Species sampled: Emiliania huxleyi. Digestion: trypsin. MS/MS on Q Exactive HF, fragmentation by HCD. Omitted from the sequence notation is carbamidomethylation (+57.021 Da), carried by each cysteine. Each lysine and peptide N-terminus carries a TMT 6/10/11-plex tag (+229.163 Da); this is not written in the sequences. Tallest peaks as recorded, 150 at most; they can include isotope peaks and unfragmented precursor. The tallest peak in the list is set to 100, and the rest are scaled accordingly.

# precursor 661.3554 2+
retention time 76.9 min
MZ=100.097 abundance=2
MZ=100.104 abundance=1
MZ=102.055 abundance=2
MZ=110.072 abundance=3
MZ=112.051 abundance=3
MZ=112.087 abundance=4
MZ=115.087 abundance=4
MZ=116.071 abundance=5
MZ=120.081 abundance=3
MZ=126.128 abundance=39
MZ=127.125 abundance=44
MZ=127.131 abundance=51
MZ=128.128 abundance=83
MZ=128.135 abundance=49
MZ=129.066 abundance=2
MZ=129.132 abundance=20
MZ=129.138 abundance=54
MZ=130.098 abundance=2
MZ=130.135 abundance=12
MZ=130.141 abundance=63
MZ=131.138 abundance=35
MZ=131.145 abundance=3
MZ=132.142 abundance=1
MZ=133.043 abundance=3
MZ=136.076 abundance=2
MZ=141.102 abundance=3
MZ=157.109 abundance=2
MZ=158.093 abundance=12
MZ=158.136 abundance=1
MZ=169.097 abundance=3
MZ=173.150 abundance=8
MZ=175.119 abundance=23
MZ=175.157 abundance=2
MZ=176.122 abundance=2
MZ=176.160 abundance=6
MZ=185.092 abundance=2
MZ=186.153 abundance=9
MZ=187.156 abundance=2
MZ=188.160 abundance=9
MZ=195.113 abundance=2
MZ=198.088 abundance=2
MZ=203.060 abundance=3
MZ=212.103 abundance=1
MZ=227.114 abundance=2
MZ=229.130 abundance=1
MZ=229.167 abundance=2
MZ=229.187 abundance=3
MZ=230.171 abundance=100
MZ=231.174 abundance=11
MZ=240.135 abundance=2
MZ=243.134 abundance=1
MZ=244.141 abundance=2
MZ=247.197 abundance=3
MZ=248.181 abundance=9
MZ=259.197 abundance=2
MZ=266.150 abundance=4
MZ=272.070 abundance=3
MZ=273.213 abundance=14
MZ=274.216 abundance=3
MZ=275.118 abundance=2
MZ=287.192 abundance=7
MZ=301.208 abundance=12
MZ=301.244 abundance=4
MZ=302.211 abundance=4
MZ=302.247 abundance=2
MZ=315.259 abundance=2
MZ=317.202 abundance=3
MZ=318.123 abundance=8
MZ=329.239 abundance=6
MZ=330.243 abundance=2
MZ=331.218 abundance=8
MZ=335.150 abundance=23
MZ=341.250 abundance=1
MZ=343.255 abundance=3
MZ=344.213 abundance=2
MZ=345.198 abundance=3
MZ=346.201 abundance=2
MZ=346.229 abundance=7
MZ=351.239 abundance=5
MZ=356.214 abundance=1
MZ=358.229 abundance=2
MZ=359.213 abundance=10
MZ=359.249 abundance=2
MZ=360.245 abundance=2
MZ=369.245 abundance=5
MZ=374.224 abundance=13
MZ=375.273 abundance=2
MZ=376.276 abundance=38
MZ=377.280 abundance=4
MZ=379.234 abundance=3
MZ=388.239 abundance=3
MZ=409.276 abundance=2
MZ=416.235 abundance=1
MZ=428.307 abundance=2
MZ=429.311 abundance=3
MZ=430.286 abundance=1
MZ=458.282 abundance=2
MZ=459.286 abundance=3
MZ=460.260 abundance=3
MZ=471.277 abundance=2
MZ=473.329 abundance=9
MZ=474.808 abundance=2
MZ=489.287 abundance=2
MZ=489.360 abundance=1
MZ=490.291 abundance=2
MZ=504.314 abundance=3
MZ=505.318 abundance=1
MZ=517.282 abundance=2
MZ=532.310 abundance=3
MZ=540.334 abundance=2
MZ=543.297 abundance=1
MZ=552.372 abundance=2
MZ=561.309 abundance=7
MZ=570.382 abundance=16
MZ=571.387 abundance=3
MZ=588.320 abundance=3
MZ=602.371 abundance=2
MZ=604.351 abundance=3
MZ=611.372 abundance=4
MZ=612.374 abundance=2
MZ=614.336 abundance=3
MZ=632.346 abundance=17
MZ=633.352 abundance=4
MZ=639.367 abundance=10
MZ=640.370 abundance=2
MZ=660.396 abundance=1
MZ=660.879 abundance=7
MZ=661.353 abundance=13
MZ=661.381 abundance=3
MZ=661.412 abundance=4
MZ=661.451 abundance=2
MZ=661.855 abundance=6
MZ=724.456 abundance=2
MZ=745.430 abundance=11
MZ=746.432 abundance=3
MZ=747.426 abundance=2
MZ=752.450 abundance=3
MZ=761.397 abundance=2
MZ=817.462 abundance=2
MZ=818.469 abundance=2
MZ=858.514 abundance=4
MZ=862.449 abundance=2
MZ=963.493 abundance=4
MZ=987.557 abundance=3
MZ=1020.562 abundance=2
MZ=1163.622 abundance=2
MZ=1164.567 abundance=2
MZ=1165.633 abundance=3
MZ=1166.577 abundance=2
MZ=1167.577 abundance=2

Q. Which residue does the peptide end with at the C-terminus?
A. R = arginine.

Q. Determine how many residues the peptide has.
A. The peptide is 9 residues long.

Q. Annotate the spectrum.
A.
175.119 → y1 +R
335.150 → y2 +C
761.397 → y6
862.449 → y7 +T
963.493 → y8 +T
359.213 → b1 +E
460.260 → b2 +T
561.309 → b3 +T
632.346 → b4 +A
745.430 → b5 +L
858.514 → b6 +L
987.557 → b7 +E
157.109 → y1-18
158.093 → y1-17
318.123 → y2-17
543.297 → b3-18
614.336 → b4-18
331.218 → a1
604.351 → a4
661.353 → precursor^2+
102.055 → immonium E
112.087 → immonium R-17
133.043 → immonium C(cam)
230.171 → tag ion
126.128 → reporter
127.125 → reporter
127.131 → reporter
128.128 → reporter
128.135 → reporter
129.132 → reporter
129.138 → reporter
130.135 → reporter
130.141 → reporter
131.138 → reporter
131.145 → reporter
132.142 → reporter 13C
176.122 → y1 13C
231.174 → tag ion 13C
633.352 → b4 13C
746.432 → b5 13C

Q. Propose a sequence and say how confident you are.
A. ETTALLECR
Confidence: 0.99

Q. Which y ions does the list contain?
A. y1, y2, y6, y7 and y8.

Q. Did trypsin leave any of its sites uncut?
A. None.

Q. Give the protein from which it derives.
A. Small ribosomal subunit protein uS2c (rps2, Q4G3A3), residues 169 to 177.